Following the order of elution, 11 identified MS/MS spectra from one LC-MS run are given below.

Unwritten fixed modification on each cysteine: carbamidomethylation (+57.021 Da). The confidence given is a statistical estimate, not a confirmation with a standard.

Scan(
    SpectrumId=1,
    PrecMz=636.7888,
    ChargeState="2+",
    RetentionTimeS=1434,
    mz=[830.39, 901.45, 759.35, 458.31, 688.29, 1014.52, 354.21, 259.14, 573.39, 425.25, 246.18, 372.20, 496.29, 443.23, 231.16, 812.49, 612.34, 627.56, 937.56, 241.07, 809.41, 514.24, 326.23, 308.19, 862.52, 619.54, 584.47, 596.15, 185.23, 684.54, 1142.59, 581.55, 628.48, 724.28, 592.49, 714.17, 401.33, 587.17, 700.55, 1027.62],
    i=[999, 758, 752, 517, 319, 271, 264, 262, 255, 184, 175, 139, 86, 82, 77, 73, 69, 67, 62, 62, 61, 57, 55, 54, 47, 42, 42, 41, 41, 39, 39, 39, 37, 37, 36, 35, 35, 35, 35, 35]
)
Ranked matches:
1. EELAAADDPDAR (confidence 99%)
Modifications: none
Theoretical neutral mass: 1271.5630 Da
Explained intensity: 84%
Residues whose order the peaks leave open: P9-D10, A11-R12
Fragment matches:
- a(2), 231.16
- b(2)-H2O, 241.07
- y(2), 246.18
- b(2), 259.14
- b(3)-H2O, 354.21
- b(3), 372.20
- b(4)-H2O, 425.25
- b(4), 443.23
- y(4), 458.31
- b(5)-H2O, 496.29
- b(5), 514.24
- y(5), 573.39
- y(6), 688.29
- y(7), 759.35
- y(8)-H2O, 812.49
- y(8), 830.39
- y(9), 901.45
- y(10), 1014.52

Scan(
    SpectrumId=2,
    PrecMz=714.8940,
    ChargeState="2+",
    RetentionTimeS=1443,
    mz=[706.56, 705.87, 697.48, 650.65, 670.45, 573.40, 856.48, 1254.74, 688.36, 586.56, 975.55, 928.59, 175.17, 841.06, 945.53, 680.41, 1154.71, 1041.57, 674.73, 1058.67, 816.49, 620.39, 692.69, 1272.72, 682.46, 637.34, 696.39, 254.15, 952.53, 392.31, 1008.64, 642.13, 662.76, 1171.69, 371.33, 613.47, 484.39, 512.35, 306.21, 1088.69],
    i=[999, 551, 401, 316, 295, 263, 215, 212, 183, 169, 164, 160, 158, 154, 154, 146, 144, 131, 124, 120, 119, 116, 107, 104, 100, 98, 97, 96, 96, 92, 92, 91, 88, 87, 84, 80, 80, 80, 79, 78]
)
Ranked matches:
1. EKLIEQDIRER (confidence 99%)
Modifications: none
Theoretical neutral mass: 1427.7732 Da
Explained intensity: 52%
Residues whose order the peaks leave open: I8-E10
Fragment matches:
- y(1), 175.17
- b(3), 371.33
- b(4), 484.39
- y(4), 573.40
- y(9)^2+, 586.56
- b(5), 613.47
- y(10)^2+, 650.65
- y(5)-H2O, 670.45
- y(5), 688.36
- prec-H2O^2+, 705.87
- y(6), 816.49
- b(7), 856.48
- y(7)-NH3, 928.59
- y(7), 945.53
- b(8)-NH3, 952.53
- y(8)-NH3, 1041.57
- y(8), 1058.67
- y(9)-NH3, 1154.71
- y(9), 1171.69
- b(10), 1254.74

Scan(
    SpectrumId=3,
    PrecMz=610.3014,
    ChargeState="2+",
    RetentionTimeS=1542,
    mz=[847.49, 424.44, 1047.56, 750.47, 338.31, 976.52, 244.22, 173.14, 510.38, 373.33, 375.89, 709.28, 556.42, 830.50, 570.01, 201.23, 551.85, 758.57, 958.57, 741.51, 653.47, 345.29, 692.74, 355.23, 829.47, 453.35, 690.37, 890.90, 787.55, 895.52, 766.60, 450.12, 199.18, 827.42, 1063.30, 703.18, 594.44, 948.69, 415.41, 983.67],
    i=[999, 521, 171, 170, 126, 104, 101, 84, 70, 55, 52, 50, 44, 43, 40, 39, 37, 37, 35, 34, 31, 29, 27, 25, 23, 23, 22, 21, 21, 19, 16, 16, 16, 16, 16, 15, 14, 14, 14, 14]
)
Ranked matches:
1. TAAEPPTVDYR (confidence 99%)
Modifications: none
Theoretical neutral mass: 1218.5881 Da
Explained intensity: 81%
Residues whose order the peaks leave open: T1-A2, T7-V8, Y10-R11
Fragment matches:
- b(2), 173.14
- b(3), 244.22
- y(2), 338.31
- a(4), 345.29
- b(4)-H2O, 355.23
- b(4), 373.33
- y(6)^2+, 375.89
- y(7)^2+, 424.44
- y(3), 453.35
- y(5), 653.47
- y(6), 750.47
- y(7)-H2O, 829.47
- y(7)-NH3, 830.50
- y(7), 847.49
- y(8)-H2O, 958.57
- y(8), 976.52
- y(9), 1047.56

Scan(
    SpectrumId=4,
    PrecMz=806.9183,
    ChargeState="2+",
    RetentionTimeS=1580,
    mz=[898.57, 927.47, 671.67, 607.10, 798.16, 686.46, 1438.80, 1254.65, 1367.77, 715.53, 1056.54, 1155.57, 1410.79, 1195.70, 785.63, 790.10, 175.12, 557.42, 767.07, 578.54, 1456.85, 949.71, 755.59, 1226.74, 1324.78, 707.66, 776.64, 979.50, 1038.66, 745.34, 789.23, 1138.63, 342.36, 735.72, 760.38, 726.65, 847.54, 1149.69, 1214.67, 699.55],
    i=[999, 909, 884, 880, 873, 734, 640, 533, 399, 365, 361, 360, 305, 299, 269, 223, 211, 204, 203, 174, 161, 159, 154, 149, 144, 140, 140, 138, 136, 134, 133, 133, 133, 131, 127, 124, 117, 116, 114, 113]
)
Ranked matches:
1. AAEEGTRPDEVVLAR (confidence 99%)
Modifications: none
Theoretical neutral mass: 1611.8216 Da
Explained intensity: 74%
Residues whose order the peaks leave open: A1-E3, G5-R7, P8-D9
Fragment matches:
- y(1), 175.12
- y(3)-NH3, 342.36
- y(5), 557.42
- y(10)^2+ or b(11)^2+, 578.54
- y(11)^2+, 607.10
- y(12)^2+, 671.67
- y(6), 686.46
- b(7), 715.53
- prec-H2O^2+, 798.16
- y(8), 898.57
- b(9), 927.47
- b(10), 1056.54
- y(10)-NH3 or b(11)-NH3, 1138.63
- b(11) or y(10), 1155.57
- y(11)-NH3, 1195.70
- b(12), 1254.65
- y(12)-NH3, 1324.78
- b(13), 1367.77
- b(14), 1438.80

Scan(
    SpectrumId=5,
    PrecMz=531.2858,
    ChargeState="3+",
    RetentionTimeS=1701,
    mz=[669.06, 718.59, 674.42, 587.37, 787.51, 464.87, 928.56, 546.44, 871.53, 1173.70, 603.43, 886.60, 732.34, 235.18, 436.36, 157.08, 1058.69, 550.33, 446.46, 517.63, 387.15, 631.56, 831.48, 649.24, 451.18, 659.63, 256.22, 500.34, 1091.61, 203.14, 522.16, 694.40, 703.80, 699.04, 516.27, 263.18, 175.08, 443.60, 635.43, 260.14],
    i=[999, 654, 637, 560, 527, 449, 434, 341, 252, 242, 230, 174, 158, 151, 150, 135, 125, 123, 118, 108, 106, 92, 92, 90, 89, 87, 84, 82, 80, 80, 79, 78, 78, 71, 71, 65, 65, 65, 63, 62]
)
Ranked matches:
1. GVVYDGDVIAATQKR (confidence 99%)
Modifications: none
Theoretical neutral mass: 1590.8366 Da
Explained intensity: 58%
Residues whose order the peaks leave open: G1-V2, G6-D7, A11-K14
Fragment matches:
- b(2), 157.08
- y(1), 175.08
- b(3), 256.22
- y(7)^3+, 263.18
- y(12)^3+, 446.46
- b(5)-H2O, 516.27
- y(11)^2+, 587.37
- y(5), 603.43
- y(12)^2+, 669.06
- y(6), 674.42
- y(13)^2+, 718.59
- y(7), 787.51
- y(8), 886.60
- y(10), 1058.69
- y(11), 1173.70

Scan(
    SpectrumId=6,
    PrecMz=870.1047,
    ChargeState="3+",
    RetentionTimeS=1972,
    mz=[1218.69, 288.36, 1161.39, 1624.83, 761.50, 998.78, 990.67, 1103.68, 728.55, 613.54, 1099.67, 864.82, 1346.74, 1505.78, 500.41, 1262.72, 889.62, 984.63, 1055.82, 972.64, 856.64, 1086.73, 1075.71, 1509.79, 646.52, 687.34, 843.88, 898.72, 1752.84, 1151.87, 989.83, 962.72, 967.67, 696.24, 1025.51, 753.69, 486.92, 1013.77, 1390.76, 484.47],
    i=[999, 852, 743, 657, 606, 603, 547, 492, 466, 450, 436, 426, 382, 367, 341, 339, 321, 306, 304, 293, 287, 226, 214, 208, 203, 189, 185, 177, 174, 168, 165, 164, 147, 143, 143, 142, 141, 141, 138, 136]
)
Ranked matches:
1. RIGTAFDQTIDQYDQKDLPDLR (confidence 99%)
Modifications: none
Theoretical neutral mass: 2607.2929 Da
Explained intensity: 87%
Residues whose order the peaks leave open: R1-A5, P19-D20, L21-R22
Fragment matches:
- y(2), 288.36
- b(9)-H2O^2+, 486.92
- y(4), 500.41
- y(5), 613.54
- b(6), 646.52
- y(11)^2+, 696.24
- y(6), 728.55
- y(12)^2+, 753.69
- b(7), 761.50
- y(7), 856.64
- b(8), 889.62
- y(8)-NH3, 967.67
- b(9)-H2O, 972.64
- y(8), 984.63
- b(17)-H2O^2+, 989.83
- b(9), 990.67
- b(17)^2+, 998.78
- y(17)^2+, 1055.82
- a(10), 1075.71
- b(10)-NH3, 1086.73
- y(9), 1099.67
- b(10) or b(19)^2+, 1103.68
- b(20)^2+, 1161.39
- b(11), 1218.69
- y(10), 1262.72
- b(12), 1346.74
- y(11), 1390.76
- y(12), 1505.78
- b(13), 1509.79
- b(14), 1624.83
- b(15), 1752.84

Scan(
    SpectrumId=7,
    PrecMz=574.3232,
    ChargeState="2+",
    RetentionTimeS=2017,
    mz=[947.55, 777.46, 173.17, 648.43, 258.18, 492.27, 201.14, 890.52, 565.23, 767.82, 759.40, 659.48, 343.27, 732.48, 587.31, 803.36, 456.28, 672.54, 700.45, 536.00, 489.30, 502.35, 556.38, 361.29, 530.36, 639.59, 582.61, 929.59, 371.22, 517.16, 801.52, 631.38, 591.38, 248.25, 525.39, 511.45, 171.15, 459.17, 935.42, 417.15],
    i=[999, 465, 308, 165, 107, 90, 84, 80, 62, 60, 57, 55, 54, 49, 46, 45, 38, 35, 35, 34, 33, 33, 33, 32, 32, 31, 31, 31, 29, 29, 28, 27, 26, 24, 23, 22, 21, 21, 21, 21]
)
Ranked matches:
1. SIGIEGVMITK (confidence 99%)
Modifications: none
Theoretical neutral mass: 1146.6318 Da
Explained intensity: 72%
Residues whose order the peaks leave open: S1-I2, T10-K11
Fragment matches:
- a(2), 173.17
- b(2), 201.14
- y(2), 248.25
- b(3), 258.18
- y(3), 361.29
- b(4), 371.22
- y(4), 492.27
- y(5), 591.38
- y(6)-NH3, 631.38
- y(6), 648.43
- y(7), 777.46
- y(8), 890.52
- y(9)-H2O, 929.59
- y(9), 947.55

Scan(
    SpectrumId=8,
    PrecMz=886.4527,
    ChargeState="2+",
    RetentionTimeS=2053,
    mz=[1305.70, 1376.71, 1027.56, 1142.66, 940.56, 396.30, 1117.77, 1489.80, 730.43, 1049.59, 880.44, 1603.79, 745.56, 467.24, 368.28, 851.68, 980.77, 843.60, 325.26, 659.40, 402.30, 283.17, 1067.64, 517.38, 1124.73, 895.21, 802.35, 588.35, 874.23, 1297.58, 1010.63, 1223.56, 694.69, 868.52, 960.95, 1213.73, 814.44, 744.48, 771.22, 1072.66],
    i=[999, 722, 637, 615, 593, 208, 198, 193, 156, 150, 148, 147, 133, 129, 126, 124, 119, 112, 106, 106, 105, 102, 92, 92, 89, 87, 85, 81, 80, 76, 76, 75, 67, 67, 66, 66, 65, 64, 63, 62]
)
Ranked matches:
1. APNLAYDSPIAAADNLR (confidence 99%)
Modifications: none
Theoretical neutral mass: 1770.8901 Da
Explained intensity: 75%
Residues whose order the peaks leave open: A1-P2, N15-R17
Fragment matches:
- b(3), 283.17
- a(4), 368.28
- b(4), 396.30
- y(3), 402.30
- b(5), 467.24
- y(4), 517.38
- y(5), 588.35
- y(6), 659.40
- y(7), 730.43
- y(14)^2+ or b(7), 745.56
- y(15)^2+, 802.35
- b(8)-H2O, 814.44
- y(8), 843.60
- y(9), 940.56
- y(10)-NH3, 1010.63
- y(10), 1027.56
- y(11), 1142.66
- y(12), 1305.70
- y(13), 1376.71
- y(14), 1489.80
- y(15), 1603.79

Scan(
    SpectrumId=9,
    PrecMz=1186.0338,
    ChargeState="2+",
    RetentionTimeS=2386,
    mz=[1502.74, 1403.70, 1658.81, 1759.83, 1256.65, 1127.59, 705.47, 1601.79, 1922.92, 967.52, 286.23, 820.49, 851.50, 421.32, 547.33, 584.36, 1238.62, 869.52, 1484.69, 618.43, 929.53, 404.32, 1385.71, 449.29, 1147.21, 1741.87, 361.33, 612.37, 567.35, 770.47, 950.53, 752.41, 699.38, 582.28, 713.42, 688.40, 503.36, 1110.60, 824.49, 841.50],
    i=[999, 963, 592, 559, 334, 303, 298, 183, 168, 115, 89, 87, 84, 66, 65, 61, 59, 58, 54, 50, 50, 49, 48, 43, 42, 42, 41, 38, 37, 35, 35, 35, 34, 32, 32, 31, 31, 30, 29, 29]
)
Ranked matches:
1. GLDYYTGVVFECFDSAGEVSR (confidence 99%)
Modifications: only the fixed ones
Theoretical neutral mass: 2370.0474 Da
Explained intensity: 94%
Residues whose order the peaks leave open: G1-D3, G17-E18, V19-R21
Fragment matches:
- b(3), 286.23
- y(3), 361.33
- a(4), 421.32
- b(4), 449.29
- y(5), 547.33
- a(5), 584.36
- b(5), 612.37
- y(6), 618.43
- y(7)-NH3, 688.40
- y(7), 705.47
- b(6), 713.42
- b(7)-H2O, 752.41
- b(7), 770.47
- y(8), 820.49
- a(8), 841.50
- b(8)-H2O, 851.50
- b(8), 869.52
- y(9), 967.52
- y(10)-NH3, 1110.60
- y(10), 1127.59
- y(11)-H2O, 1238.62
- y(11), 1256.65
- y(12)-H2O, 1385.71
- y(12), 1403.70
- y(13)-H2O, 1484.69
- y(13), 1502.74
- y(14), 1601.79
- y(15), 1658.81
- y(16)-H2O, 1741.87
- y(16), 1759.83
- y(17), 1922.92

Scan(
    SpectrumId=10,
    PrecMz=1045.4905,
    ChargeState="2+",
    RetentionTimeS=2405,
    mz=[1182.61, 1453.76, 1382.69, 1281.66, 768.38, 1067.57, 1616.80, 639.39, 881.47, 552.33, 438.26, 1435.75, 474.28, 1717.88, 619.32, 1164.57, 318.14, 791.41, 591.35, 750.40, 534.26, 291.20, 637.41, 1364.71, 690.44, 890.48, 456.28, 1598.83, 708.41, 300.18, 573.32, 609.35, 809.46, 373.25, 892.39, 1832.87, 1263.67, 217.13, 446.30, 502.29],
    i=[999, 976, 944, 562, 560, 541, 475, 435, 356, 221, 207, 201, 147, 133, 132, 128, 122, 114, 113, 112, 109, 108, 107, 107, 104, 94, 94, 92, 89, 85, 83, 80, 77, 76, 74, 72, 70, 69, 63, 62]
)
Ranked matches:
1. GVTDTYATVDWIESNFGSK (confidence 99%)
Modifications: none
Theoretical neutral mass: 2088.9640 Da
Explained intensity: 94%
Residues whose order the peaks leave open: G1-T3, G17-K19
Fragment matches:
- y(2)-NH3, 217.13
- y(3), 291.20
- b(4), 373.25
- y(4), 438.26
- a(5), 446.30
- b(5)-H2O, 456.28
- b(5), 474.28
- y(9)^2+ or y(5)-H2O, 534.26
- y(5), 552.33
- a(6), 609.35
- b(6)-H2O, 619.32
- b(6), 637.41
- y(6), 639.39
- b(7)-H2O, 690.44
- b(7), 708.41
- y(7)-H2O, 750.40
- y(7), 768.38
- b(8)-H2O, 791.41
- b(8), 809.46
- y(8), 881.47
- b(9)-H2O, 890.48
- y(9), 1067.57
- y(10)-H2O, 1164.57
- y(10), 1182.61
- y(11)-H2O, 1263.67
- y(11), 1281.66
- y(12)-H2O, 1364.71
- y(12), 1382.69
- y(13)-H2O, 1435.75
- y(13), 1453.76
- y(14)-H2O, 1598.83
- y(14), 1616.80
- y(15), 1717.88
- y(16), 1832.87

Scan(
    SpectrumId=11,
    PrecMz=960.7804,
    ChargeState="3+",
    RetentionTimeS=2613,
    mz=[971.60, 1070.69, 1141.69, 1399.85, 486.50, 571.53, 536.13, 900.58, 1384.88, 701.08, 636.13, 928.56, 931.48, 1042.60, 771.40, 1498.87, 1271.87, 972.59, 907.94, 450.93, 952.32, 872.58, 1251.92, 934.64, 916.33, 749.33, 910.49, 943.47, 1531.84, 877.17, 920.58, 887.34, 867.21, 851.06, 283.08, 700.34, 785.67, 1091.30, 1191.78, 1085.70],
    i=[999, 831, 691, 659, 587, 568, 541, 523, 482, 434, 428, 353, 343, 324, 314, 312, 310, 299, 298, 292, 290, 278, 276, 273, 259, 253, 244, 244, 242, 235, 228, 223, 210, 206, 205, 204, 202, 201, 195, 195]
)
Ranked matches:
1. RVILAAFEAVAEEVAAADESDETETDE (confidence 90%)
Modifications: none
Theoretical neutral mass: 2879.3196 Da
Explained intensity: 54%
Residues whose order the peaks leave open: R1-F7, A16-E27
Fragment matches:
- b(8)^2+, 450.93
- b(9)^2+, 486.50
- b(10)^2+, 536.13
- b(11)^2+, 571.53
- b(12)^2+, 636.13
- b(13)^2+, 700.34
- b(7), 771.40
- b(15)^2+, 785.67
- a(8), 872.58
- b(8), 900.58
- b(9), 971.60
- b(9) isotope, 972.59
- b(10), 1070.69
- b(11), 1141.69
- b(13), 1399.85
- b(14), 1498.87

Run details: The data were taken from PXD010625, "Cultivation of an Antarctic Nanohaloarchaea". The study cultivates the Antarctic nanohaloarchaeon Candidatus Nanohaloarchaeum antarcticus and shows it depends on the haloarchaeal host Halorubrum lacusprofundi. Proteomics of an enrichment co-culture rich in the nanohaloarchaeon assessed its metabolic pathways and the very large SPEARE protein. Protein from one culture was separated by gel electrophoresis into molecular-weight slices, and each slice was analysed. Enzymatic digestion was performed using trypsin. MS used: Orbitrap Fusion Lumos. Fragment tolerance: 0.5 m/z.